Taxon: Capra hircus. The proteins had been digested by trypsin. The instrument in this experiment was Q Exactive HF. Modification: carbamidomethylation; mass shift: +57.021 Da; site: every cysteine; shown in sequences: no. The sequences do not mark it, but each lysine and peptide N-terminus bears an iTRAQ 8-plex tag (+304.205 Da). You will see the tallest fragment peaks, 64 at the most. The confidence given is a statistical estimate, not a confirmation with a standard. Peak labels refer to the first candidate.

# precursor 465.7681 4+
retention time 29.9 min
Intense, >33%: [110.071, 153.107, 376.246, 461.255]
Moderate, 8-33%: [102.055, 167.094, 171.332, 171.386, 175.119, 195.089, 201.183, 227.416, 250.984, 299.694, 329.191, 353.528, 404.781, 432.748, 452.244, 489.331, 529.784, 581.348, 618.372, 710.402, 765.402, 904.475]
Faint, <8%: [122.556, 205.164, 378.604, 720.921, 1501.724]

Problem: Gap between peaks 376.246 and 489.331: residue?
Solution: Peak-to-peak difference 113.085; matches leucine or isoleucine (L/I), residue mass 113.084.

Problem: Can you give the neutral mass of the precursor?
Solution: With 1.00728 as the proton mass, (m/z − 1.00728) × 4 = 1859.043 Da.

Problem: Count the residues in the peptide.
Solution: 14 residues long.

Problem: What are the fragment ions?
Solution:
102.055 E immonium
110.071 H immonium
167.094 HG-CO internal
175.119 y1
195.089 HG internal
299.694 y5 2+
329.191 y3
353.528 y9 3+
376.246 b1
432.748 y7 2+
452.244 y8-H2O 2+
461.255 y8 2+
489.331 b2
529.784 y9 2+
581.348 y5-NH3
618.372 b3
710.402 y6-NH3
904.475 y8-NH3

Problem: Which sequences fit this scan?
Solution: AIEALHGHELRPGR
How sure: confident, 99%
Lower-ranked matches: n/a

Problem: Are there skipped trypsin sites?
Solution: Missed cleavages: none.

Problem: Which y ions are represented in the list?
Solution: y1, y3, y5, y7, y8 and y9.

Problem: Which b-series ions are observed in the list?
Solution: b1, b2 and b3.